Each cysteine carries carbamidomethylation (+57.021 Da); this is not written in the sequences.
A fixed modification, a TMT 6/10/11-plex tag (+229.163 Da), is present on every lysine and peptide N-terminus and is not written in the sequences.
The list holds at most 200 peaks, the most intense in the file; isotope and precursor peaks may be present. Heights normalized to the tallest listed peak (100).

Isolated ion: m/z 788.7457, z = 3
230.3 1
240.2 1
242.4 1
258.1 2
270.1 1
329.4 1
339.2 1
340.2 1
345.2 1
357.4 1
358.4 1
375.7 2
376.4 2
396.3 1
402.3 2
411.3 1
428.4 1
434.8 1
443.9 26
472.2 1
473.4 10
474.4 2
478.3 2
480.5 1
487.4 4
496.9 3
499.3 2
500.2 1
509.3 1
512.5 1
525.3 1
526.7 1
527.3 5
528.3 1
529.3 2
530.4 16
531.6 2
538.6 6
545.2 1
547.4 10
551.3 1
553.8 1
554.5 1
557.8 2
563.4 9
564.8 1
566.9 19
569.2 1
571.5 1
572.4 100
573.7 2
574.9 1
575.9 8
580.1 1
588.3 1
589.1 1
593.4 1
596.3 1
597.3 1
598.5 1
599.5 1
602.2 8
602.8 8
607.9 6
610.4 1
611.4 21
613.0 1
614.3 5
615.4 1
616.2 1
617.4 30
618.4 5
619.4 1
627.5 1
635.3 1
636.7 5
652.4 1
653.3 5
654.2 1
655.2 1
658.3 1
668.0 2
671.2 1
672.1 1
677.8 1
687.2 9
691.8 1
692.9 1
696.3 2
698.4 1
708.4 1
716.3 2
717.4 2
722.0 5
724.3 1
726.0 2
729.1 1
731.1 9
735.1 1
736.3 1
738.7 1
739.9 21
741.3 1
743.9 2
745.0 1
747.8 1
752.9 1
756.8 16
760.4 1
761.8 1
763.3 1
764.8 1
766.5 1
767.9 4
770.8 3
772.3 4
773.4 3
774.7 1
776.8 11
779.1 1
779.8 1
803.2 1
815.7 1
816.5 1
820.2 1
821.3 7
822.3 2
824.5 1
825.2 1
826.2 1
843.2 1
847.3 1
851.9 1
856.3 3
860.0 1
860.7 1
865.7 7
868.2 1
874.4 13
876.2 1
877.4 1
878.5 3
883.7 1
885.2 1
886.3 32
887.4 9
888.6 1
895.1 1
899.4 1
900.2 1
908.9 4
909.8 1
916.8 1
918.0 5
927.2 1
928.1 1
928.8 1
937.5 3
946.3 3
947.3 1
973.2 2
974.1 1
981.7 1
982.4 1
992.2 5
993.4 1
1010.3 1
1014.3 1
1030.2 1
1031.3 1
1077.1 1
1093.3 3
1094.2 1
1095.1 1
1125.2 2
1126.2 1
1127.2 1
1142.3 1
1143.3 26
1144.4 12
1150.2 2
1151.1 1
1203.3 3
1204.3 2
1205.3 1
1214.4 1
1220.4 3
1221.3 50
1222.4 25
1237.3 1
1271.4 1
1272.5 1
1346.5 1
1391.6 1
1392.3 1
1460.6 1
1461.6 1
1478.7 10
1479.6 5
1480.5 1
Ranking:
1. DGPPGPAGNTGAP[Oxidation]GSP[Oxidation]GVSGPK | medium
Neutral mass: 2363.215 Da
Assignments:
- 402.3: b2
- 443.9: y7^2
- 473.4: y2
- 474.4: y2 iso1
- 487.4: y8^2
- 499.3: b3
- 500.2: b3 iso1
- 530.4: y3
- 547.4: b10^2
- 566.9: b11-18^2
- 572.4: y10^2
- 575.9: b11^2
- 607.9: y11^2
- 611.4: b12^2
- 617.4: y4
- 618.4: y4 iso1
- 653.3: b5
- 654.2: b5 iso1
- 668.0: b13^2
- 687.2: y13^2 or b14-18^2
- 716.3: y5
- 731.1: b15-18^2
- 739.9: b15^2
- 772.3: y15^2
- 821.3: b7
- 822.3: b7 iso1
- 874.4: b18^2
- 878.5: b8
- 886.3: y7
- 887.4: y7 iso1
- 908.9: b19-18^2
- 918.0: b19^2
- 937.5: b20-18^2
- 1478.7: b15
- 1479.6: b15 iso1

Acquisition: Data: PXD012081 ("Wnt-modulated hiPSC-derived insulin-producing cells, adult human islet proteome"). Taxonomy: Homo sapiens. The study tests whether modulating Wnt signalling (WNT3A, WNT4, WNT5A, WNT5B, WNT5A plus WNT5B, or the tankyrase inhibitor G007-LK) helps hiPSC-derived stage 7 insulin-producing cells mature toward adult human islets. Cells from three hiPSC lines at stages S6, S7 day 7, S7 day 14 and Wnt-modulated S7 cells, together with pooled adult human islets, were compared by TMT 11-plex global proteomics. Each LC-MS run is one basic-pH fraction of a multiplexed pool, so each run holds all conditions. Proteins were subjected to digestion with trypsin. Tandem mass spectra were obtained on Orbitrap Fusion by means of CID fragmentation. Low-resolution MS/MS; allow 0.5 m/z on fragment masses.